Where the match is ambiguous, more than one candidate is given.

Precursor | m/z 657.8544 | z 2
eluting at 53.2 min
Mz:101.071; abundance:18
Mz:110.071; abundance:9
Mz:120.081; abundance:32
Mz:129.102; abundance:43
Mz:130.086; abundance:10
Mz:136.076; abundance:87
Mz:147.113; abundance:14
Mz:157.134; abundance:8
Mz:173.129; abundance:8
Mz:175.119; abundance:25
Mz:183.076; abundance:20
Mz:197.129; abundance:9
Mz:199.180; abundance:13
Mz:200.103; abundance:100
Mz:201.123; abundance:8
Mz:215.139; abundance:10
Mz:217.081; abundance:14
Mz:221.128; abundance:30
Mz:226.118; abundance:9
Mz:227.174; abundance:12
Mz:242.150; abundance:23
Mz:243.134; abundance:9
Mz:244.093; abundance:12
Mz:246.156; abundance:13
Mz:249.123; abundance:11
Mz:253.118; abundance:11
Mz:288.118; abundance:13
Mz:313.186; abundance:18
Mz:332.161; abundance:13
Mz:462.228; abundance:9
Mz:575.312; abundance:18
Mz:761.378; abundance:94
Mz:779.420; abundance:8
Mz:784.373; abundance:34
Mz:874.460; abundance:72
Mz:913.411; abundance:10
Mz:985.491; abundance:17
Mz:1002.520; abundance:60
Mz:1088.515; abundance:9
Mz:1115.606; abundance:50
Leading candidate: AQIQLGELSEAR (99%)
Molecular formula: C55H95N17O20
Theoretical neutral mass: 1313.6939 Da
Precursor error: +0.2 ppm
Intensity explained: 61%
Bond coverage: 8 of 11
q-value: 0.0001
Protein match: HTH-type transcriptional regulator MalT (malT, Q9KNF3)
Precursor neutral mass: 1313.694 Da
Order taken from the database: A1-Q2, G6-E7, S9-E10
Peaks accounted for: [(175.119, "y1"), (246.156, "y2"), (462.228, "y4"), (575.312, "y5"), (761.378, "y7"), (874.460, "y8"), (1002.520, "y9"), (1115.606, "y10"), (200.103, "b2"), (313.186, "b3"), (985.491, "y9-NH3"), (183.076, "b2-NH3"), (173.129, "internal LS-CO"), (201.123, "internal LS"), (215.139, "internal EL-CO"), (217.081, "internal SE"), (242.150, "internal QI"), (243.134, "internal EL"), (288.118, "internal SEA"), (101.071, "Imm-Q")]

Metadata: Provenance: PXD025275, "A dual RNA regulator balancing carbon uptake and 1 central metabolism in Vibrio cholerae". Taxon: Vibrio cholerae O1 biovar El Tor str. N16961. The sample: material: cell lysate immunoprecipitate; genotype: wild type with SPA-tagged vcdP over-expression plasmid; treatment: anti-FLAG pull-down; medium: LB; time: mid-log phase. The proteins had been digested by trypsin. Fragmentation: HCD; instrument: Q Exactive Plus.